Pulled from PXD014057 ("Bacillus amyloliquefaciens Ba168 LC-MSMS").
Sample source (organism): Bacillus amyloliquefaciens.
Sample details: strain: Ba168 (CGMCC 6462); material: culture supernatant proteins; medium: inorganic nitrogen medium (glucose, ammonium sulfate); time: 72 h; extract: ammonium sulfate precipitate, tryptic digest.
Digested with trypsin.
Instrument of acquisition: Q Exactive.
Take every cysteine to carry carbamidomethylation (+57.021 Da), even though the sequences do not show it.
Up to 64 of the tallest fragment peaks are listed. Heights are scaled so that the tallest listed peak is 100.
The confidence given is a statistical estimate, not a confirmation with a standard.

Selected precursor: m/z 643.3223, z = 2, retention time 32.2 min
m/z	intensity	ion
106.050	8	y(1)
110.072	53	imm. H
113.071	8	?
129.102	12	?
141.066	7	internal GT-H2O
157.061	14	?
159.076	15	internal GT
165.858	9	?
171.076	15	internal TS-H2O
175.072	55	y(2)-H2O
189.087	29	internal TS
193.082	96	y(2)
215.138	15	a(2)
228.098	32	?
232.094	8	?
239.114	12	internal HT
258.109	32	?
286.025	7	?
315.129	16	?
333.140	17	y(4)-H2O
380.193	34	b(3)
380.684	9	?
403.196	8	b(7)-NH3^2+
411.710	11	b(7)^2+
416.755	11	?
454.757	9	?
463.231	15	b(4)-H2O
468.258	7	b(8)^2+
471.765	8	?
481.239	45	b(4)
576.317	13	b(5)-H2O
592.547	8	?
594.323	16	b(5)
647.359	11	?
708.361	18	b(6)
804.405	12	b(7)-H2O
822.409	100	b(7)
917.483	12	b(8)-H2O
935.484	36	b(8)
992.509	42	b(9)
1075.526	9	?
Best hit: LEHTINNLGTSS
Chance of being right: 98%
Alternative assignments: none close
Modified residues: none | Formula: C53H88N16O21 | Error: -0.7 ppm